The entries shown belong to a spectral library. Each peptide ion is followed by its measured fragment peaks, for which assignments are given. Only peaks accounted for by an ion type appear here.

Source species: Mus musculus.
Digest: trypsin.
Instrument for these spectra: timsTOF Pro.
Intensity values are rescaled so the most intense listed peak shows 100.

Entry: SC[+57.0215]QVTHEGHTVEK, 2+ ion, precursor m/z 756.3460
m=276.154 h=1.7 [y2] / m=376.124 h=4.5 [b3] / m=560.236 h=2.8 [b10-H2O 2+] / m=576.239 h=1.7 [b5] /
m=595.320 h=1.4 [y5-H2O] / m=609.768 h=1.4 [b11-H2O 2+] / m=610.271 h=2.3 [b11-NH3 2+] / m=670.351 h=4.5 [y6] /
m=674.299 h=1.6 [b12-H2O 2+] / m=674.794 h=1.8 [b12-NH3 2+] / m=683.294 h=5.5 [b12 2+] / m=695.302 h=1.3 [b6-H2O] /
m=747.355 h=7.4 [precursor-H2O 2+] / m=747.840 h=4.2 [precursor-NH3 2+] / m=799.399 h=3.5 [y7] / m=842.347 h=1.6 [b7] /
m=899.372 h=1.5 [b8] / m=918.443 h=1.6 [y8-H2O] / m=936.452 h=14.7 [y8] / m=1019.484 h=1.5 [y9-H2O] /
m=1036.414 h=1.5 [b9] / m=1037.507 h=6.8 [y9] / m=1136.553 h=5.7 [y10] / m=1511.685 h=100.0 [precursor]
Certainty: 0.99